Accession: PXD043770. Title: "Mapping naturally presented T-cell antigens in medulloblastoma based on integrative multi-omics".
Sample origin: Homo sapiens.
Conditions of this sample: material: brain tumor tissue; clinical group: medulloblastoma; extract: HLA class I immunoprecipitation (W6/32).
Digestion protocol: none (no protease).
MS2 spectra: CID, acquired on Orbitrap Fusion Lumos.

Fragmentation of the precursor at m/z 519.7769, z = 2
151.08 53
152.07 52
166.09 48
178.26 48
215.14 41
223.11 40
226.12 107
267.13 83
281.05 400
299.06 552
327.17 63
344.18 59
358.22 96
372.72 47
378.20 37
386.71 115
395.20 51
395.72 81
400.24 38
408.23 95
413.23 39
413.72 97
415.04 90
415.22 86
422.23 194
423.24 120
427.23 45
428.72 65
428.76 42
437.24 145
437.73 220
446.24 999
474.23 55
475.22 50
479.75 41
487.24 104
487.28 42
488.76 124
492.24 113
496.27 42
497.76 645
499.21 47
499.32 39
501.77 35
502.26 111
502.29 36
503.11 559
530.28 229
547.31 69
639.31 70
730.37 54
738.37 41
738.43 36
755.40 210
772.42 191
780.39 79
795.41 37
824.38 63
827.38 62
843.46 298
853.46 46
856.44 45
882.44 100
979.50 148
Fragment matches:
y1 +F	166.09
y2 +T	267.13
y4 +PQ	492.24
y5 +F	639.31
y6 +R	795.41
y7 +S	882.44
b3 +RSR	400.24
b4 +F	547.31
b6 +PQ	772.42
b6++	386.71
b7++ +T	437.24
y4-H2O	474.23
y4-NH3	475.22
b4-NH3	530.28
b6-NH3	755.40
b6-NH3++	378.20
b7-NH3	856.44
b7-NH3++	428.72
internal-PQT	327.17
Putative peptide: RSRFPQTF
Reliability: 99%
Other possibilities: none
Modified residues: none
Elemental formula: C47H71N15O12
Calculated mass: 1037.5407 Da
Precursor mass error: -1.4 ppm
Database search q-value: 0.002
Source protein: Melanoma-associated antigen D1 (MAGED1, Q9Y5V3)